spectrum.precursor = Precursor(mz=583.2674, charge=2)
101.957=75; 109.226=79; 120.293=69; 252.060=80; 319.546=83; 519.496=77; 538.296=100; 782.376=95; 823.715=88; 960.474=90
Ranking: {"M[Oxidation]HVEDIYSR": 0.90}
Modified residues: oxidation on M1
Molecular formula: C49H76N14O17S
Calculated monoisotopic mass: 1164.5234 Da
Precursor neutral mass: 1164.520 Da
Stretches of unproven order: M1-V3, E4-D5, I6-R9
Assignments: 538.296 y_4 | 782.376 y_6

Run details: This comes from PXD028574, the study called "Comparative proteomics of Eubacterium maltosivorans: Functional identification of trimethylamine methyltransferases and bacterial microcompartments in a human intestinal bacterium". The sample comes from Eubacterium maltosivorans. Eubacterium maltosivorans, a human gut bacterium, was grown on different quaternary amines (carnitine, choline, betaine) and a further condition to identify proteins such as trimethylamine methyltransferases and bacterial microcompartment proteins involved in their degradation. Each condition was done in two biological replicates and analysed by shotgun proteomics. Conditions of this sample: material: cells; medium: basal medium with 2.5 g/L peptone and 2.5 g/L yeast extract; time: late exponential phase. Protein cleavage by trypsin. Fragmentation: HCD; instrument: Orbitrap Exploris 480.